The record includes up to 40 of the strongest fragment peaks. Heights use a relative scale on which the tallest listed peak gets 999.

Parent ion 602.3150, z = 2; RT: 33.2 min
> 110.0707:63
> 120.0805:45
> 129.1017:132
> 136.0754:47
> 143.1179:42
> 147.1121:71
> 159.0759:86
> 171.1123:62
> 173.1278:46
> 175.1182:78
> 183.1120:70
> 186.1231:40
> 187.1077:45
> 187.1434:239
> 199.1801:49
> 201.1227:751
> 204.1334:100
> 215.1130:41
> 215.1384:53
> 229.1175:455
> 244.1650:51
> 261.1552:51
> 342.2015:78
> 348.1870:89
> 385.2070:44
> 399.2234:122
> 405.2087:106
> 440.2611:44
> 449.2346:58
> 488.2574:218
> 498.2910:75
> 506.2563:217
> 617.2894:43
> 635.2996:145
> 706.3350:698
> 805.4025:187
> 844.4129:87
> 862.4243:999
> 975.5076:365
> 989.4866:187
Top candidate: DIIGVAETGSGK[Carbamidomethyl] (very low); alternatively DIIGVAE[Carbamidomethyl]TGSGK (very low)
The fragments leave the site open.
Observed mass: 1202.615 Da
Marked peaks (first sequence): int. IG-28 143.1179 | int. TG 159.0759 | int. IG 171.1123 | y1-18 186.1231 | y1-17 187.1077 | a2 201.1227 | y1 204.1334 | b2 229.1175 | y2 261.1552 | b3 342.2015 | y3 348.1870 | b4 399.2234 | y4 405.2087 | y10^2 488.2574 | b5 498.2910 | y5 506.2563 | y6-18 617.2894 | y6 635.2996 | y7 706.3350 | y8 805.4025 | y9-18 844.4129 | y9 862.4243 | y10 975.5076

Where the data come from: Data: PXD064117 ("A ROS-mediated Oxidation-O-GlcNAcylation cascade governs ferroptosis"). The sample was sourced from Homo sapiens. Conditions of this sample: material: immunoprecipitated FOXK2 protein; extract: FOXK2 immunoprecipitation, S-Trap digest. Proteins were proteolysed with trypsin. Tandem mass spectra were obtained on Orbitrap Fusion Lumos by means of HCD fragmentation.